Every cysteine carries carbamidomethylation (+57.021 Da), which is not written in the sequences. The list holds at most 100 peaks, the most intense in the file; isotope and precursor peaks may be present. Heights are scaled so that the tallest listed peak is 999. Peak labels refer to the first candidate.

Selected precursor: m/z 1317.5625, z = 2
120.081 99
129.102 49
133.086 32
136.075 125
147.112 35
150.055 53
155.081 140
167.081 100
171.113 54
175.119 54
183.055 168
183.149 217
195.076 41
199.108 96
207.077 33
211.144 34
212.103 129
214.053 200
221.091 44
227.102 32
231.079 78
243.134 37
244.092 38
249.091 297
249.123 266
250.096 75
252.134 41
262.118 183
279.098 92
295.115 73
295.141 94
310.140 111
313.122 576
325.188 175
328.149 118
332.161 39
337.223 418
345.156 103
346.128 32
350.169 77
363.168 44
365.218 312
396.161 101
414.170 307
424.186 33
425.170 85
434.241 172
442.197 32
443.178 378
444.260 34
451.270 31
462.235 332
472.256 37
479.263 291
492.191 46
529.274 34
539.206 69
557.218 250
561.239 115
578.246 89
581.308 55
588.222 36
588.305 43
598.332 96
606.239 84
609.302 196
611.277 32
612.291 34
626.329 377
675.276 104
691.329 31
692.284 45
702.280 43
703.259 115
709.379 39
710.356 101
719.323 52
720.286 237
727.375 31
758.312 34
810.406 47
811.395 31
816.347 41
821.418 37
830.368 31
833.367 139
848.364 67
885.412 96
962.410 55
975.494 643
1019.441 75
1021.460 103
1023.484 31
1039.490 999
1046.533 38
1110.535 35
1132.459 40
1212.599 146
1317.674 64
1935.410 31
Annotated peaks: 1039.490 is y9+ | 975.494 is y9-CH4SO+ | 313.122 is y2+ | 443.178 is internal-PTED | 626.329 is internal-PGPINF | 365.218 is internal-PGPI | 414.170 is y3+ | 479.263 is internal-PGPIN | 249.123 is y2-CH4SO+ | 557.218 is b5+ | 720.286 is b6+ | 325.188 is internal-PIN | 833.367 is b7+ | 212.103 is b2+ | 136.075 is immonium Y | 328.149 is internal-PTE | 703.259 is b6-NH3+ | 561.239 is y4+ | 310.140 is internal-PTE-H2O | 675.276 is y5+ | 345.156 is internal-NFT-H2O | 396.161 is y3-H2O+ | 120.081 is immonium F | 885.412 is y7+ | 295.141 is b3-H2O+ | 425.170 is b4-NH3+ | 606.239 is internal-PTEDY | 350.169 is y3-CH4SO+ | 1019.441 is b9+ | 539.206 is b5-H2O+ | 962.410 is b8+ | 719.323 is internal-PTEDYL | 692.284 is a6+ | 363.168 is internal-NFT | 702.280 is b6-H2O+ | 252.134 is internal-PGP | 195.076 is b2-NH3+ | 816.347 is b7-NH3+ | 1132.459 is b10-H2O+ | 1046.533 is y10-CH4SO+ | 821.418 is y7-CH4SO+ | 472.256 is internal-PINF | 1110.535 is y10+ | 424.186 is b4-H2O+ | 442.197 is b4+
Matches:
1) NPTEDYLEGMMNEAPGPINFTM[Oxidation]F (99%)
Monoisotopic mass: 2633.1124 Da; Precursor mass error: -0.7 ppm; Source protein: Myosin regulatory light chain sqh (LOC118274584, A0A2H1W6X1); Location: 66-88; Neutral mass: 2633.110 Da; Stretches of unproven order: N1-P2, T3-E4, M10-E13, P15-G16, P17-I18, M22-F23

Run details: Species in the dataset: Spodoptera frugiperda and Trichoplusia ni. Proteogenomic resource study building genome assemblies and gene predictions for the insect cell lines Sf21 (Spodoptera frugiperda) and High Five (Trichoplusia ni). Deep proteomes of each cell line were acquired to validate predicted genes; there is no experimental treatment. Experimental condition: strain: Sf21; material: cells; extract: tryptic peptides, high pH reversed-phase prefractionated; method: MaxQuant Andromeda peak list, HCD FTMS. The peptides come from proteins digested with trypsin. Note that fragments of known charge are reported as if singly charged.